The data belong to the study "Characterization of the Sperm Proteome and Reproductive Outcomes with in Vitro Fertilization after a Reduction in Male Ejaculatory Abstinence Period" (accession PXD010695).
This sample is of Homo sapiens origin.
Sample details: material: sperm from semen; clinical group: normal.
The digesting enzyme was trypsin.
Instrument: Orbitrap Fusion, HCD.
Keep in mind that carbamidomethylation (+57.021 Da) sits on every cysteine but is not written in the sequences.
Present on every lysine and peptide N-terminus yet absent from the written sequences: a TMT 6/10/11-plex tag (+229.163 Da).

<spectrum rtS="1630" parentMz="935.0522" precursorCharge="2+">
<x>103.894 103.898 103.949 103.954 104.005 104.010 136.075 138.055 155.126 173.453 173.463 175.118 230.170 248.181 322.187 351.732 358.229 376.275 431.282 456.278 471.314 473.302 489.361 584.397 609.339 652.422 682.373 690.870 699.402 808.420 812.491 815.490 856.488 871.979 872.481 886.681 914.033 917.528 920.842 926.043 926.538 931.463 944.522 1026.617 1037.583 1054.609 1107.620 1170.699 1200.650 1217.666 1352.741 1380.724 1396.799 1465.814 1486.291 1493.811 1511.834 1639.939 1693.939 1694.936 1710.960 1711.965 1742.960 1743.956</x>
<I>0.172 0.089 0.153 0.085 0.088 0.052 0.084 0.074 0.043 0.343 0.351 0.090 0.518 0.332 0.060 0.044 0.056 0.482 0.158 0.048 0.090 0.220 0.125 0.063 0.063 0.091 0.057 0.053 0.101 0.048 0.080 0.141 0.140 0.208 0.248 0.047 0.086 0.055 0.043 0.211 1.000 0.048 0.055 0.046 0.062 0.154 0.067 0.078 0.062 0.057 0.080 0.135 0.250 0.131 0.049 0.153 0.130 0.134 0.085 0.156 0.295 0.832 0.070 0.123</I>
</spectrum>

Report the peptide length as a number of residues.
11 residues long.

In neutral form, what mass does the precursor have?
1868.090 Da, i.e. (m/z − 1.00728) × 2.

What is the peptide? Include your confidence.
SRPELLEYYIK [0.99]

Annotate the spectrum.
{"y1": 376.275, "y2": 489.361, "y3": 652.422, "y4": 815.490, "y5": 944.522, "y7": 1170.699, "y9": 1396.799, "b2": 473.302, "b4": 699.402, "b5": 812.491, "b7": 1054.609, "b8": 1217.666, "b8++": 609.339, "b9": 1380.724, "b9++": 690.870, "b10": 1493.811, "b2-NH3": 456.278, "b4-NH3": 682.373, "b7-NH3": 1037.583, "b8-NH3": 1200.650, "a7": 1026.617, "a9": 1352.741, "a10": 1465.814, "prec-H2O++": 926.043, "prec-NH3++": 926.538, "imm. Y": 136.075, "intact tag": 230.170}

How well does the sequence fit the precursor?
We calculate m/z 935.0479, so the error is +4.6 ppm.